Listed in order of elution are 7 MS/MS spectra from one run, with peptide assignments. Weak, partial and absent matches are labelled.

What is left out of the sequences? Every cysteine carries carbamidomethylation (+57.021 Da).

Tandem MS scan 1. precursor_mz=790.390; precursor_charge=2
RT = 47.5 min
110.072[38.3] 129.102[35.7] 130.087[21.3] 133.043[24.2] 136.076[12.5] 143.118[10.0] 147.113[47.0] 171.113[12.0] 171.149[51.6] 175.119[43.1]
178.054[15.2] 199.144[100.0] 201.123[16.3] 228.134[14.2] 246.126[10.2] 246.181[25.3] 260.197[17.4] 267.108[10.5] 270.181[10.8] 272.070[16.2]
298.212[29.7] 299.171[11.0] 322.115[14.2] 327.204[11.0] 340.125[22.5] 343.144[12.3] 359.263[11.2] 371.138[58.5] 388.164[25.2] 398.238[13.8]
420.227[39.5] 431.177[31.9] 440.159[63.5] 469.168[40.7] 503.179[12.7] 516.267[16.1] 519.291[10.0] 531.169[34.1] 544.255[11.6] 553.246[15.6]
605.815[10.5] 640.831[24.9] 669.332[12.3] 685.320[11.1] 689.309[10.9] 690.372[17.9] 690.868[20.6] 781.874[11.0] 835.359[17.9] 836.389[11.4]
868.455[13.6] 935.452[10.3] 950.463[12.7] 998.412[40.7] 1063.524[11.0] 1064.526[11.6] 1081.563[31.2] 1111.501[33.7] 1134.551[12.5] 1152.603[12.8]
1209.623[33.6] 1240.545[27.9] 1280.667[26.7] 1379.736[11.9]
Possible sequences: unassigned

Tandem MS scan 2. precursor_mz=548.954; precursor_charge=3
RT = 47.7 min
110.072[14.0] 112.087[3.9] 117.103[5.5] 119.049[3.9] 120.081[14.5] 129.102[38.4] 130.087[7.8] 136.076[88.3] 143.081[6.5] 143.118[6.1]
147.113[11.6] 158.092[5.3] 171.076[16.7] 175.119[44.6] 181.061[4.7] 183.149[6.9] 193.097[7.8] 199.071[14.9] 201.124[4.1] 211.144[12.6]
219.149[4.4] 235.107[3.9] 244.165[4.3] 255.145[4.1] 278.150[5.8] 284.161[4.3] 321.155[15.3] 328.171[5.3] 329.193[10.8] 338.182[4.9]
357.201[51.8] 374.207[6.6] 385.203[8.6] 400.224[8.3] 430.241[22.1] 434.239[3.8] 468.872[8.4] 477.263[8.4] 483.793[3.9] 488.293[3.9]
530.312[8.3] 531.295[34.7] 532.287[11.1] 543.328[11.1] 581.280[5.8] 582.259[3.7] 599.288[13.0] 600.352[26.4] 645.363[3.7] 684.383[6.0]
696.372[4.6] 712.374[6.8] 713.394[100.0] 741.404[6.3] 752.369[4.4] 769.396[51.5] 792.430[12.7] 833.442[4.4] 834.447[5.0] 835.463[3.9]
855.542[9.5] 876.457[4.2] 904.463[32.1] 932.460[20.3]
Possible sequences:
1. NGRP[Oxidation]GTIGYP[Oxidation]GLTGPR 0.70
Peak assignments:
110.072[14.0](?) 112.087[3.9](immonium R-NH3) 117.103[5.5](?) 119.049[3.9](?) 120.081[14.5](?) 129.102[38.4](?) 130.087[7.8](?) 136.076[88.3](immonium Y) 143.081[6.5](int(P[Oxidation]G-CO)) 143.118[6.1](?)
147.113[11.6](?) 158.092[5.3](y1-NH3) 171.076[16.7](int(P[Oxidation]G)) 175.119[44.6](y1) 181.061[4.7](?) 183.149[6.9](?) 193.097[7.8](?) 199.071[14.9](?) 201.124[4.1](?) 211.144[12.6](?)
219.149[4.4](?) 235.107[3.9](?) 244.165[4.3](?) 255.145[4.1](y2-NH3) 278.150[5.8](?) 284.161[4.3](int(P[Oxidation]GL)) 321.155[15.3](?) 328.171[5.3](b3) 329.193[10.8](y3) 338.182[4.9](?)
357.201[51.8](y7(2+)) 374.207[6.6](?) 385.203[8.6](b8(2+)) 400.224[8.3](?) 430.241[22.1](y4) 434.239[3.8](?) 468.872[8.4](?) 477.263[8.4](?) 483.793[3.9](?) 488.293[3.9](?)
530.312[8.3](?) 531.295[34.7](?) 532.287[11.1](?) 543.328[11.1](y5) 581.280[5.8](b6-H2O) 582.259[3.7](b6-NH3) 599.288[13.0](b6) 600.352[26.4](y6) 645.363[3.7](?) 684.383[6.0](a7)
696.372[4.6](y7-NH3) 712.374[6.8](b7) 713.394[100.0](y7) 741.404[6.3](a8) 752.369[4.4](b8-NH3) 769.396[51.5](b8) 792.430[12.7](?) 833.442[4.4](?) 834.447[5.0](?) 835.463[3.9](?)
855.542[9.5](?) 876.457[4.2](y8) 904.463[32.1](a9) 932.460[20.3](b9)

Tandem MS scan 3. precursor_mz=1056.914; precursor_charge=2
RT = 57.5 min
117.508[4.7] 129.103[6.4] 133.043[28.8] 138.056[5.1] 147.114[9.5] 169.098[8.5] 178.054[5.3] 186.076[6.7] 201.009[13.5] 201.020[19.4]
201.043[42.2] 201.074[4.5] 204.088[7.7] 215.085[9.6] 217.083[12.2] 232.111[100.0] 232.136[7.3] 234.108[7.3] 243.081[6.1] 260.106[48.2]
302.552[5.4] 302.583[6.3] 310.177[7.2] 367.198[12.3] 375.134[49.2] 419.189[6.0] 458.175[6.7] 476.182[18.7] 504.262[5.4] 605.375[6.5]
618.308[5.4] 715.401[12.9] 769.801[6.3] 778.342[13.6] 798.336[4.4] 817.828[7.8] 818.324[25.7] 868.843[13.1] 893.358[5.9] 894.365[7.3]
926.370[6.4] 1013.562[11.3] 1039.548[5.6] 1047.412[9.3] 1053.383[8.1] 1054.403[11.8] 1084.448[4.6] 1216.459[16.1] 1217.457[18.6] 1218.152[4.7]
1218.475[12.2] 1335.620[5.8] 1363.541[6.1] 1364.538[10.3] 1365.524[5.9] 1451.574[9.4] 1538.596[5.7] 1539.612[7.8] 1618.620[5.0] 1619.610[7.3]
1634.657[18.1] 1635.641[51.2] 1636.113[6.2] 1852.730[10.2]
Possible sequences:
1. CVDTPSSFYCDCNHGYK as its M+3 isotope 0.99
Peak assignments:
117.508[4.7](?) 129.103[6.4](y1-H2O) 133.043[28.8](a1) 138.056[5.1](?) 147.114[9.5](y1) 169.098[8.5](?) 178.054[5.3](?) 186.076[6.7](?) 201.009[13.5](?) 201.020[19.4](?)
201.043[42.2](?) 201.074[4.5](?) 204.088[7.7](?) 215.085[9.6](?) 217.083[12.2](int(DT)) 232.111[100.0](a2) 232.136[7.3](?) 234.108[7.3](?) 243.081[6.1](?) 260.106[48.2](b2)
302.552[5.4](?) 302.583[6.3](?) 310.177[7.2](y2) 367.198[12.3](y3) 375.134[49.2](b3) 419.189[6.0](?) 458.175[6.7](b4-H2O) 476.182[18.7](b4) 504.262[5.4](y4) 605.375[6.5](?)
618.308[5.4](y5) 715.401[12.9](?) 769.801[6.3](?) 778.342[13.6](y6) 798.336[4.4](?) 817.828[7.8](y13(2+)) 818.324[25.7](y13(2+) isotope) 868.843[13.1](?) 893.358[5.9](y7) 894.365[7.3](b8)
926.370[6.4](?) 1013.562[11.3](?) 1039.548[5.6](?) 1047.412[9.3](?) 1053.383[8.1](y8) 1054.403[11.8](?) 1084.448[4.6](?) 1216.459[16.1](y9) 1217.457[18.6](b10) 1218.152[4.7](?)
1218.475[12.2](?) 1335.620[5.8](?) 1363.541[6.1](y10) 1364.538[10.3](y10 isotope) 1365.524[5.9](?) 1451.574[9.4](?) 1538.596[5.7](?) 1539.612[7.8](?) 1618.620[5.0](?) 1619.610[7.3](?)
1634.657[18.1](y13) 1635.641[51.2](?) 1636.113[6.2](?) 1852.730[10.2](?)

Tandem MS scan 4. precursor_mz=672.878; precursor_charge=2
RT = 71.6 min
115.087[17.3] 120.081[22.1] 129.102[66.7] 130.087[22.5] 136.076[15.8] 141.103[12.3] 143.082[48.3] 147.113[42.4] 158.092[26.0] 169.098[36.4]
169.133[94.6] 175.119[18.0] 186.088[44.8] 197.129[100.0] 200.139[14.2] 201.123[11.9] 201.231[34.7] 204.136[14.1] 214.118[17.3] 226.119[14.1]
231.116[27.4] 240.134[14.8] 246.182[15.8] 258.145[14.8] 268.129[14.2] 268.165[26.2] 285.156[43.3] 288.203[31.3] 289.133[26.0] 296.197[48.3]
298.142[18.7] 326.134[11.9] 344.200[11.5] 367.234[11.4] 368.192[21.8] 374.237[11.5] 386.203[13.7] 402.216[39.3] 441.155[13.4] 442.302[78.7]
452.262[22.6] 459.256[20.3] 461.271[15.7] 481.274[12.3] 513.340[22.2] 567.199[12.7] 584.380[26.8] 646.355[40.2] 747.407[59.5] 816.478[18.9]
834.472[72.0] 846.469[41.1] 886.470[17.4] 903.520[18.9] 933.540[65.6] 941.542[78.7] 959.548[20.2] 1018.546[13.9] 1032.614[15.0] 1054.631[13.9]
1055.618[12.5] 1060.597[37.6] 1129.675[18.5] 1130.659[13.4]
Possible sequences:
1. NAVTLVTGGASGLGK 0.99
Peak assignments:
115.087[17.3](?) 120.081[22.1](?) 129.102[66.7](y1-H2O) 130.087[22.5](y1-NH3) 136.076[15.8](?) 141.103[12.3](?) 143.082[48.3](?) 147.113[42.4](y1) 158.092[26.0](a2) 169.098[36.4](?)
169.133[94.6](?) 175.119[18.0](?) 186.088[44.8](b2) 197.129[100.0](?) 200.139[14.2](?) 201.123[11.9](?) 201.231[34.7](?) 204.136[14.1](y2) 214.118[17.3](?) 226.119[14.1](?)
231.116[27.4](?) 240.134[14.8](int(VTG-H2O)) 246.182[15.8](?) 258.145[14.8](int(VTG)) 268.129[14.2](b3-NH3) 268.165[26.2](?) 285.156[43.3](b3) 288.203[31.3](?) 289.133[26.0](?) 296.197[48.3](?)
298.142[18.7](?) 326.134[11.9](?) 344.200[11.5](?) 367.234[11.4](?) 368.192[21.8](b4-H2O) 374.237[11.5](y4) 386.203[13.7](b4) 402.216[39.3](?) 441.155[13.4](?) 442.302[78.7](?)
452.262[22.6](?) 459.256[20.3](?) 461.271[15.7](y5) 481.274[12.3](b5-H2O) 513.340[22.2](?) 567.199[12.7](?) 584.380[26.8](?) 646.355[40.2](y8) 747.407[59.5](y9) 816.478[18.9](?)
834.472[72.0](?) 846.469[41.1](y10) 886.470[17.4](?) 903.520[18.9](?) 933.540[65.6](?) 941.542[78.7](y11-H2O) 959.548[20.2](y11) 1018.546[13.9](?) 1032.614[15.0](?) 1054.631[13.9](?)
1055.618[12.5](?) 1060.597[37.6](y12) 1129.675[18.5](?) 1130.659[13.4](?)

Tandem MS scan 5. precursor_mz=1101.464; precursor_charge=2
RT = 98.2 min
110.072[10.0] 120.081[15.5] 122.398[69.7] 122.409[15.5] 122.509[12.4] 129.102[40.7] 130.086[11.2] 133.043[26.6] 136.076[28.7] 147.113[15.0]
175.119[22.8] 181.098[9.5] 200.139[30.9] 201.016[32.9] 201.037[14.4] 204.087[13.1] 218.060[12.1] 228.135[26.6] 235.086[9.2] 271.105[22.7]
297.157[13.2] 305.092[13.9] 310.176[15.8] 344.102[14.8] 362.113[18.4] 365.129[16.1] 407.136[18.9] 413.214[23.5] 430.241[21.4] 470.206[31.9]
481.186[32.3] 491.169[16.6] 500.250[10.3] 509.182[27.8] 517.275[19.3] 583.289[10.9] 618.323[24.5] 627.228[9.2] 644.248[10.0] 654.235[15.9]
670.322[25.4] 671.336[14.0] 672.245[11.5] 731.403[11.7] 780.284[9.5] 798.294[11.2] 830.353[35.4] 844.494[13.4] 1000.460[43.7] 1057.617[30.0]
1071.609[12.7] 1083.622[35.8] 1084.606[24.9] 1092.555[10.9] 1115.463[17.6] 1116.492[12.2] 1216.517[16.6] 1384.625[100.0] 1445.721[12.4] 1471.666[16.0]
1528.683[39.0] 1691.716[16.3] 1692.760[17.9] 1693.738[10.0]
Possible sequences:
1. SGCGFYGSPATDGLCSLCYK as its M+2 isotope 0.99
Peak assignments:
110.072[10.0](?) 120.081[15.5](immonium F) 122.398[69.7](?) 122.409[15.5](?) 122.509[12.4](?) 129.102[40.7](y1-H2O) 130.086[11.2](y1-NH3) 133.043[26.6](immonium C(cam)) 136.076[28.7](immonium Y) 147.113[15.0](y1)
175.119[22.8](?) 181.098[9.5](?) 200.139[30.9](?) 201.016[32.9](?) 201.037[14.4](?) 204.087[13.1](?) 218.060[12.1](int(GC)) 228.135[26.6](?) 235.086[9.2](?) 271.105[22.7](?)
297.157[13.2](?) 305.092[13.9](b3) 310.176[15.8](y2) 344.102[14.8](b4-H2O) 362.113[18.4](b4) 365.129[16.1](int(CGF)) 407.136[18.9](?) 413.214[23.5](?) 430.241[21.4](?) 470.206[31.9](y3)
481.186[32.3](a5) 491.169[16.6](b5-H2O) 500.250[10.3](?) 509.182[27.8](b5) 517.275[19.3](?) 583.289[10.9](y4) 618.323[24.5](?) 627.228[9.2](?) 644.248[10.0](a6) 654.235[15.9](b6-H2O)
670.322[25.4](y5) 671.336[14.0](?) 672.245[11.5](b6) 731.403[11.7](?) 780.284[9.5](?) 798.294[11.2](b8-H2O) 830.353[35.4](y6) 844.494[13.4](?) 1000.460[43.7](y8) 1057.617[30.0](?)
1071.609[12.7](?) 1083.622[35.8](?) 1084.606[24.9](?) 1092.555[10.9](?) 1115.463[17.6](?) 1116.492[12.2](?) 1216.517[16.6](?) 1384.625[100.0](y12) 1445.721[12.4](?) 1471.666[16.0](y13)
1528.683[39.0](y14) 1691.716[16.3](?) 1692.760[17.9](?) 1693.738[10.0](?)

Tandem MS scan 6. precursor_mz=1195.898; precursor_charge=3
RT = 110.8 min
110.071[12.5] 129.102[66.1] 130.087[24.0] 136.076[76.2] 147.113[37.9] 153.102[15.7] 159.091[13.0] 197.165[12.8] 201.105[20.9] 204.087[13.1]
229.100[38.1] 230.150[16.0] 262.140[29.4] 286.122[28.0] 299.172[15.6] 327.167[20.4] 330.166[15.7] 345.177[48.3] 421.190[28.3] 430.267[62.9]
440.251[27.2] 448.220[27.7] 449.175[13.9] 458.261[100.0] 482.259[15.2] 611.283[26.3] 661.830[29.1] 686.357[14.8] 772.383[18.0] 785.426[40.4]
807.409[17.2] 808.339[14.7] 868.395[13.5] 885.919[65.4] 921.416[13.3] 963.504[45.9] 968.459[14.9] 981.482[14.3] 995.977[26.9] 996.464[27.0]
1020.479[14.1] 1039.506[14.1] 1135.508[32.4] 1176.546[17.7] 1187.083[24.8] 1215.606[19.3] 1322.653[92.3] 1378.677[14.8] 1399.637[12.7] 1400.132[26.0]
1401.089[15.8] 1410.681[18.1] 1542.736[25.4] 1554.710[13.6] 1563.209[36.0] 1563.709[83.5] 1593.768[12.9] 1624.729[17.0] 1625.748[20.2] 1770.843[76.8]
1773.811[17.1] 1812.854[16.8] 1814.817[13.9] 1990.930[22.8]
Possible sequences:
1. KTDIPMVGTGSQYVDGYPMGYPFDRPVYWDK as its M+3 isotope 0.99
Peak assignments:
110.071[12.5](?) 129.102[66.1](y1-H2O) 130.087[24.0](y1-NH3) 136.076[76.2](immonium Y) 147.113[37.9](y1) 153.102[15.7](?) 159.091[13.0](immonium W) 197.165[12.8](?) 201.105[20.9](int(PM-CO)) 204.087[13.1](?)
229.100[38.1](int(PM)) 230.150[16.0](b2) 262.140[29.4](y2) 286.122[28.0](int(PMG)) 299.172[15.6](?) 327.167[20.4](b3-H2O) 330.166[15.7](int(TDI)) 345.177[48.3](b3) 421.190[28.3](?) 430.267[62.9](a4)
440.251[27.2](b4-H2O) 448.220[27.7](y3) 449.175[13.9](?) 458.261[100.0](b4) 482.259[15.2](y7(2+)) 611.283[26.3](y4) 661.830[29.1](y10(2+)) 686.357[14.8](b6) 772.383[18.0](?) 785.426[40.4](b7)
807.409[17.2](y6) 808.339[14.7](?) 868.395[13.5](?) 885.919[65.4](y14(2+)) 921.416[13.3](?) 963.504[45.9](y7) 968.459[14.9](?) 981.482[14.3](?) 995.977[26.9](?) 996.464[27.0](?)
1020.479[14.1](?) 1039.506[14.1](?) 1135.508[32.4](?) 1176.546[17.7](?) 1187.083[24.8](?) 1215.606[19.3](b12) 1322.653[92.3](y10) 1378.677[14.8](b13) 1399.637[12.7](y24(2+)) 1400.132[26.0](y24(2+) isotope)
1401.089[15.8](?) 1410.681[18.1](?) 1542.736[25.4](y12) 1554.710[13.6](y27-NH3(2+)) 1563.209[36.0](y27(2+)) 1563.709[83.5](y27(2+) isotope) 1593.768[12.9](?) 1624.729[17.0](?) 1625.748[20.2](?) 1770.843[76.8](y14)
1773.811[17.1](?) 1812.854[16.8](b17) 1814.817[13.9](?) 1990.930[22.8](y16)

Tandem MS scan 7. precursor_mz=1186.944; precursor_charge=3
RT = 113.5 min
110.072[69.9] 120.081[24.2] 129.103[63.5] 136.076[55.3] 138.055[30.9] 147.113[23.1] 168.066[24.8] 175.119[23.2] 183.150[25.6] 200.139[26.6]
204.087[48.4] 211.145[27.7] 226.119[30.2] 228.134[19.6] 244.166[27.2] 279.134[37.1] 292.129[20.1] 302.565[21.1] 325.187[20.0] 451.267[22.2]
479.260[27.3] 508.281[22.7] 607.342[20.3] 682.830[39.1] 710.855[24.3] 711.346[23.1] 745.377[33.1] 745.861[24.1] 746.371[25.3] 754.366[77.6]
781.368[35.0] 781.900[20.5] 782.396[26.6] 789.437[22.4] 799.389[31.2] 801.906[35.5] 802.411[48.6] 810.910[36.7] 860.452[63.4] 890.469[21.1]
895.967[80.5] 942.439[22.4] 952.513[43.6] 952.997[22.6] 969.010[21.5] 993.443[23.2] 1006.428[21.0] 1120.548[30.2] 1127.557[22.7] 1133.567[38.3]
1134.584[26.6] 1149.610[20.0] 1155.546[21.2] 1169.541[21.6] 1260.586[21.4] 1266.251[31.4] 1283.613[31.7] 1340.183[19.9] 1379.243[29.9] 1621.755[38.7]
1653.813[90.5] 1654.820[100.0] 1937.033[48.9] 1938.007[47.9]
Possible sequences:
1. IDLHSYNANVGVHSIVAIPYEDWSLDYIKPK as its M+2 isotope 0.90
Peak assignments:
110.072[69.9](immonium H) 120.081[24.2](?) 129.103[63.5](y1-H2O) 136.076[55.3](immonium Y) 138.055[30.9](?) 147.113[23.1](y1) 168.066[24.8](?) 175.119[23.2](?) 183.150[25.6](int(IP-CO)) 200.139[26.6](?)
204.087[48.4](?) 211.145[27.7](int(IP)) 226.119[30.2](?) 228.134[19.6](?) 244.166[27.2](y2) 279.134[37.1](?) 292.129[20.1](?) 302.565[21.1](?) 325.187[20.0](?) 451.267[22.2](a4)
479.260[27.3](b4) 508.281[22.7](?) 607.342[20.3](?) 682.830[39.1](?) 710.855[24.3](b13(2+)) 711.346[23.1](b6-H2O) 745.377[33.1](b14-H2O(2+)) 745.861[24.1](b14-NH3(2+)) 746.371[25.3](?) 754.366[77.6](b14(2+))
781.368[35.0](?) 781.900[20.5](?) 782.396[26.6](?) 789.437[22.4](?) 799.389[31.2](?) 801.906[35.5](b15-H2O(2+)) 802.411[48.6](b15-NH3(2+)) 810.910[36.7](b15(2+)) 860.452[63.4](b16(2+)) 890.469[21.1](?)
895.967[80.5](b17(2+)) 942.439[22.4](?) 952.513[43.6](b18(2+)) 952.997[22.6](?) 969.010[21.5](y16(2+)) 993.443[23.2](?) 1006.428[21.0](?) 1120.548[30.2](?) 1127.557[22.7](b10) 1133.567[38.3](?)
1134.584[26.6](?) 1149.610[20.0](y9) 1155.546[21.2](?) 1169.541[21.6](?) 1260.586[21.4](?) 1266.251[31.4](?) 1283.613[31.7](b12) 1340.183[19.9](?) 1379.243[29.9](?) 1621.755[38.7](?)
1653.813[90.5](y13) 1654.820[100.0](y13 isotope) 1937.033[48.9](y16) 1938.007[47.9](?)

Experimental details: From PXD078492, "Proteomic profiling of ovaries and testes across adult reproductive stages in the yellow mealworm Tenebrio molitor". The biological source of the sample is Tenebrio molitor. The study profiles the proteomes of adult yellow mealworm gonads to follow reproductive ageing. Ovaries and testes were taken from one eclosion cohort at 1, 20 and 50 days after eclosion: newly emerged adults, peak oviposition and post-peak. Sample details: material: ovary; time: 1 days post-eclosion. The protease used was trypsin. Run on Q Exactive HF, fragmented with HCD.